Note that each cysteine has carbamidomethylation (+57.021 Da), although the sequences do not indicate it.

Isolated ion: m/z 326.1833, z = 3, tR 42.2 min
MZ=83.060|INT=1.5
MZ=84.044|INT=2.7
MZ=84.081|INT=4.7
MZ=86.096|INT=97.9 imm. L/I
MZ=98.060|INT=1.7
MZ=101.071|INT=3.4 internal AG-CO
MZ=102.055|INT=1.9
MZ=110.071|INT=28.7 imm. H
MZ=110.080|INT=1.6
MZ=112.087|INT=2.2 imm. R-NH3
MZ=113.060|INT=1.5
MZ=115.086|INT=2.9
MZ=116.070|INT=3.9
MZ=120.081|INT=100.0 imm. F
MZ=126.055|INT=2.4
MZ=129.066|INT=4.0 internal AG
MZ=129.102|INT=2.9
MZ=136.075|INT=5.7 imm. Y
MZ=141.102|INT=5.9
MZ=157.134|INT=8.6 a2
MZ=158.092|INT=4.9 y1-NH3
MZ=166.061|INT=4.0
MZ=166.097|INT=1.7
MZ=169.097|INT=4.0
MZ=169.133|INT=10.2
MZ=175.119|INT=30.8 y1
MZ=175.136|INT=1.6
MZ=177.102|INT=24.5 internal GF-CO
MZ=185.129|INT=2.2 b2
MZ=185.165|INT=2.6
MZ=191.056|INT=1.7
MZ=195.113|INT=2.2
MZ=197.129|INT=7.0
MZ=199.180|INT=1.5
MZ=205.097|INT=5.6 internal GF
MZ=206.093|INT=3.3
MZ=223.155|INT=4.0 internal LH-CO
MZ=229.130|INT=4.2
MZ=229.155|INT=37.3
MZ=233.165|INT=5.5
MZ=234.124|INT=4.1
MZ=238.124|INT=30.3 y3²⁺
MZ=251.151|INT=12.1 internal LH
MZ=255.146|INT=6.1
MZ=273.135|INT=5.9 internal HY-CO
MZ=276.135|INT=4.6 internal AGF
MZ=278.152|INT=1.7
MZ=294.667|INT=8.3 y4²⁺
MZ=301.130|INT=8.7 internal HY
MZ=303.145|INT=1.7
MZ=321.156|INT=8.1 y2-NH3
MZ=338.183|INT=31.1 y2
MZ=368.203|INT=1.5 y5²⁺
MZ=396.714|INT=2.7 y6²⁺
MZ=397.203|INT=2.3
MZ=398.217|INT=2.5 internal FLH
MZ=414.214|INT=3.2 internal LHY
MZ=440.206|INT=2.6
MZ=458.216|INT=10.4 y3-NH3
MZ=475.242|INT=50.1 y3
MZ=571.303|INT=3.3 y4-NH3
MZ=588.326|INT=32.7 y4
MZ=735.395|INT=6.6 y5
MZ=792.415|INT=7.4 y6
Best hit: LAGFLHYR, probability 0.99
Theoretical neutral mass: 975.5290 Da
Share of listed intensity explained: 80%
Protein match: N-alpha-acetyltransferase 40 (TGME49_230060, A0A125YH14)
Residues: 194-201
Precursor neutral mass: 975.528 Da
Residues the ladder does not order: L1-A2

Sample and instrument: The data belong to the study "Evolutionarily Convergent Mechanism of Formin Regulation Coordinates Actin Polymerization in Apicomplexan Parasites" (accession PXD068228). Sample source (organism): Toxoplasma gondii ME49. The sample: strain: ME49; extract: in-gel tryptic digest. Proteolysis was carried out with trypsin. Acquisition was done on Orbitrap Eclipse.